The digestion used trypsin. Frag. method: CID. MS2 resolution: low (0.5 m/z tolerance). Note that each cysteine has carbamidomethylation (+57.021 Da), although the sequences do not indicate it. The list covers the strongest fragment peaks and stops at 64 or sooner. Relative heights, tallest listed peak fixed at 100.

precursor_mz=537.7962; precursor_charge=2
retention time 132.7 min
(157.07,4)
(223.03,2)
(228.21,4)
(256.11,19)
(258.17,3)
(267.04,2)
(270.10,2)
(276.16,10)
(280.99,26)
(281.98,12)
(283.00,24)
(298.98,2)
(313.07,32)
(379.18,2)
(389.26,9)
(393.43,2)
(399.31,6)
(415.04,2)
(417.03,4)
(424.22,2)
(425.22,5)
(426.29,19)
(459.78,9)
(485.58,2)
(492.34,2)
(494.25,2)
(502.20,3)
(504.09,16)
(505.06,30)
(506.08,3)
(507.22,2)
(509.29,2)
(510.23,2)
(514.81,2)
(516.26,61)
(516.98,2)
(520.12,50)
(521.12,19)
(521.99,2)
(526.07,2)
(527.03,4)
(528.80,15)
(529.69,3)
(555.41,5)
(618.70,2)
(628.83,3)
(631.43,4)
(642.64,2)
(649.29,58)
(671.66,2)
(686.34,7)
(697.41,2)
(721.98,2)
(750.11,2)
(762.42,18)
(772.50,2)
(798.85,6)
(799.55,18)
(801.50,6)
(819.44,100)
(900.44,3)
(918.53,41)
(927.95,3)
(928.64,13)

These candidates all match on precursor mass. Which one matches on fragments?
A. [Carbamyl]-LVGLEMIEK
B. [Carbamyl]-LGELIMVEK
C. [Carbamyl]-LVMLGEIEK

Choose A, [Carbamyl]-LVGLEMIEK.

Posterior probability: 90%
Annotation: 157.07 b1 | 228.21 a2 | 256.11 b2 | 258.17 y2-H2O | 276.16 y2 | 313.07 b3 | 389.26 y3 | 426.29 b4 | 459.78 y8^2 | 502.20 y4-H2O | 520.12 y4 | 521.12 y4+i | 528.80 p-H2O^2 | 555.41 b5 | 631.43 y5-H2O | 649.29 y5 | 686.34 b6 | 762.42 y6 | 799.55 b7 | 801.50 y7-H2O | 819.44 y7 | 918.53 y8 | 928.64 b8